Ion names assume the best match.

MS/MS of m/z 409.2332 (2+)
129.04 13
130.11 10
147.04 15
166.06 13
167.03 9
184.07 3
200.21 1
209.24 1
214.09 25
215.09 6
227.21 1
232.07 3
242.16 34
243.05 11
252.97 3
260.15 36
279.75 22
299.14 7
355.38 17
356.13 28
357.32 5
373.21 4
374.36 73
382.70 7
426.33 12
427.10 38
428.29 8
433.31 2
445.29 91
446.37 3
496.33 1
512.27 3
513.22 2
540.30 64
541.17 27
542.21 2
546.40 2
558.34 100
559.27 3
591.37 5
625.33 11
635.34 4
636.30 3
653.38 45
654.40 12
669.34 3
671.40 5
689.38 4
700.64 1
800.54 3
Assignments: y1 147.04; y3 374.36; y4 445.29; y5 558.34; y5 2+ 279.75; y6 689.38; b3 373.21; b6 671.40; y1-H2O 129.04; b3-H2O 355.38; b3-NH3 356.13; b4-H2O 426.33; b5-H2O 540.30; b6-H2O 653.38; a2 232.07; y2-H2O or b2-H2O 242.16; b2 or y2 260.15; y4 isotope 446.37; b5-H2O isotope 541.17; y5 isotope 559.27
Sequence: QMLANIK
How sure: firm, 99%
Modified residues: none
Chemical formula: C35H64N10O10S
Calculated monoisotopic mass: 816.4528 Da
Precursor error: -1.1 ppm
Matched intensity: 75%
Source protein: Large ribosomal subunit protein bL35 (rpmI, P55874)
Residues: 60-66
Protein's organism: Bacillus subtilis

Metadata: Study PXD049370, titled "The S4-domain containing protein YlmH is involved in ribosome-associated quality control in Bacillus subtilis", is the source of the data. Origin (species): Bacillus subtilis subsp. subtilis str. 168. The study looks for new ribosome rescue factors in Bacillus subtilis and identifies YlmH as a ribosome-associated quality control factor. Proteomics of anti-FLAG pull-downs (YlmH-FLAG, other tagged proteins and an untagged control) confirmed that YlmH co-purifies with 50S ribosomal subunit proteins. The sample: strain: 168; material: cells; medium: LB; extract: anti-FLAG affinity pull-down, in-gel tryptic digest. The peptides come from proteins digested with trypsin. Instrument | Q Exactive Plus. Fragment tolerance: 0.5 m/z.